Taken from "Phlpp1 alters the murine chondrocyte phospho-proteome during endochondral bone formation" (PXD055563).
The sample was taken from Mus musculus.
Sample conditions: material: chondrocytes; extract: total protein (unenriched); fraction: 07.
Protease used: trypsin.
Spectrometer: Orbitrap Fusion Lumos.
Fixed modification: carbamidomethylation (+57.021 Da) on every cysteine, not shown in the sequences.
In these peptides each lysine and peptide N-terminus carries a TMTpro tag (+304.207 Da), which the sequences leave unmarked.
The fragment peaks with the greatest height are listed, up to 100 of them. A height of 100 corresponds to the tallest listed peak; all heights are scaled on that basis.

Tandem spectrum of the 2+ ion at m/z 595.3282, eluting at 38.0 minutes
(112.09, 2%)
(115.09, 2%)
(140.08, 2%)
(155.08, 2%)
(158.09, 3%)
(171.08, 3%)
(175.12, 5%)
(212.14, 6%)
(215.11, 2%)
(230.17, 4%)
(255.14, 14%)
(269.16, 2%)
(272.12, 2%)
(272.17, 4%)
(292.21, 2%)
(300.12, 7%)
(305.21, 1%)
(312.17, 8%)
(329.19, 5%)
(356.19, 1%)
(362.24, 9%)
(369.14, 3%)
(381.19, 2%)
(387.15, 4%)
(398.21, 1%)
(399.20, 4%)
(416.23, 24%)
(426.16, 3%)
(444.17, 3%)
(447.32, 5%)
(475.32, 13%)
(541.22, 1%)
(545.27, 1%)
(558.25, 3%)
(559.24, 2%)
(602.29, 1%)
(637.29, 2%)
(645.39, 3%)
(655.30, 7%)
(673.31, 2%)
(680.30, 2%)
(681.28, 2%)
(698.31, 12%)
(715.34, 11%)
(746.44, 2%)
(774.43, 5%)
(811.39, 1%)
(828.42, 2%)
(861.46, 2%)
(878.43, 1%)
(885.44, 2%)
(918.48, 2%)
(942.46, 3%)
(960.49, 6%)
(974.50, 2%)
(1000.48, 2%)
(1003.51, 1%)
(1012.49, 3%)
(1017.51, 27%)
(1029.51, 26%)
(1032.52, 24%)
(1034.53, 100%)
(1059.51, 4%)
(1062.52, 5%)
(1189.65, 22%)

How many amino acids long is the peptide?
9 residues.

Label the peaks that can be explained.
175.12 = y1 +R, 272.17 = y2 +P, 329.19 = y3 +G, 416.23 = y4 +S, 545.27 = y5 +E, 602.29 = y6 +G, 715.34 = y7 +P[+15.9949], 828.42 = y8 +L, 362.24 = b1 +G, 475.32 = b2 +L, 645.39 = b4 +P[+15.9949]G, 774.43 = b5 +E, 861.46 = b6 +S, 918.48 = b7 +G, 158.09 = y1-17, 255.14 = y2-17, 312.17 = y3-17, 398.21 = y4-18, 399.20 = y4-17, 698.31 = y7-17, 811.39 = y8-17, 447.32 = a2, 746.44 = a5, 1189.65 = precursor, 300.12 = internal P[+15.9949]GE, 387.15 = internal P[+15.9949]GES, 444.17 = internal P[+15.9949]GESG, 541.22 = internal P[+15.9949]GESGP, 112.09 = immonium R-17, 305.21 = cleaved tag

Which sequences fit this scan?
GLP[+15.9949]GESGPR 90%

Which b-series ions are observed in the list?
b1, b2, b4, b5, b6 and b7.

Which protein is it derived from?
Collagen alpha-2(XI) chain (Col11a2, Q64739), residues 601 to 609.